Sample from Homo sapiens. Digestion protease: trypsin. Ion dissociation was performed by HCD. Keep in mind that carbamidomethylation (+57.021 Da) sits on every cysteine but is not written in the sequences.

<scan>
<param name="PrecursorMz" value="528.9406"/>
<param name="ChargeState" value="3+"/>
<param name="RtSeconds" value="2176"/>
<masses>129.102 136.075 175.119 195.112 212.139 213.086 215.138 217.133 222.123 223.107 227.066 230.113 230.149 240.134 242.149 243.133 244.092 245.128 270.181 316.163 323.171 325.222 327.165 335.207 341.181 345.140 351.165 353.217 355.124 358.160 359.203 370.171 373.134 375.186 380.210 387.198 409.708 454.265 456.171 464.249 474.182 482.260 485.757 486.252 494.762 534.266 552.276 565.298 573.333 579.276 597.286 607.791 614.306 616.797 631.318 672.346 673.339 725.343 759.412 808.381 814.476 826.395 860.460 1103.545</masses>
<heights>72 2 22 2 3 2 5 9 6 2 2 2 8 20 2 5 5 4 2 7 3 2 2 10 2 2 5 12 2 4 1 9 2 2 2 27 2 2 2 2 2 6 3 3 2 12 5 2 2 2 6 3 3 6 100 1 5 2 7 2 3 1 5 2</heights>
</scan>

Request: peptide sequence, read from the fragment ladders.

A neutral mass of 1583.800 Da follows from the precursor at m/z 528.9406 with charge 3+.

We read the y series from the C-terminus, starting from water plus a proton (19.018):
y1 175.119: +156.101 = R
y3 387.198: +212.079 = perhaps D + P (order unknown)
y4 534.266: +147.068 = F
y5 631.318: +97.052 = P
y6 759.412: +128.094 = K
y7 860.460: +101.048 = T
y9 1103.545: +243.085 = perhaps D + Q, or E + N, or G + W (order unknown)
From the last y ion up to MH+: 481.26 = a stretch of undetermined residues

b ions read from the N-terminal end; the starting point is a proton (1.007):
b? 240.134: +239.127 = a stretch of undetermined residues
b? 353.217: +113.083 = L/I
b? 482.260: +129.043 = E
b? 597.286: +115.026 = D
b? 725.343: +128.057 = Q
b? 826.395: +101.052 = T

These singly charged ions give only part of the sequence: [gap 239.127]LEDQTKPF[gap 212.079]R. Any L could be I.

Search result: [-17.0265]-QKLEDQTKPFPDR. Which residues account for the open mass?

239.127 Da is [-17.0265]-QK, whose residues add up to 239.127.
212.079 Da is PD, whose residues add up to 212.080.
Peptide mass: 1583.794 Da (calculated).

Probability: 99%
Matched peaks: 631.32 y5, 387.20 y3, 175.12 y1, 240.13 b2, 353.22 b3, 534.27 y4, 335.21 b3-H2O, 370.17 y3-NH3, 217.13 int. PF-CO, 230.15 int. TK, 316.16 y5++, 759.41 y6, 597.29 b5, 222.12 b2-H2O, 616.80 y10++, 482.26 b4, 215.14 int. LE-CO, 860.46 y7, 552.28 y9++, 244.09 int. DQ, 673.34 y11++, 243.13 int. LE, 245.13 int. PF, 358.16 int. LED, 212.14 a2, 485.76 y8-H2O++, 486.25 y8-NH3++, 607.79 y10-H2O++, 355.12 int. EDQ-H2O, 230.11 int. QT, 345.14 int. DQT, 325.22 a3, 454.27 a4, 579.28 b5-H2O, 373.13 int. EDQ, 380.21 y6++, 213.09 int. PD, 808.38 b7-H2O, 1103.55 y9, 725.34 b6, 464.25 b4-H2O, 494.76 y8++, 223.11 b2-NH3, 474.18 int. EDQT, 826.40 b7